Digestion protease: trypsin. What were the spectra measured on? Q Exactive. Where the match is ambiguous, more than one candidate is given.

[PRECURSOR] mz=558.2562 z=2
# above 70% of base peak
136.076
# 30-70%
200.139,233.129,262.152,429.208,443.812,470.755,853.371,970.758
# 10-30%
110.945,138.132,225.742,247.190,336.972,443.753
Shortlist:
1) VYPYDTDSR (90%)
Elemental formula: C49H70N12O18; Calculated mass: 1114.4931 Da; Precursor error: +4.2 ppm; Cleavages seen: 2 of 8; Source protein: Tetratricopeptide repeat protein (HMPREF9195_01450, A0AA87TER6); Measured neutral mass: 1114.498 Da
Identified fragments: immonium Y 136.076, y7 853.371, y2 262.152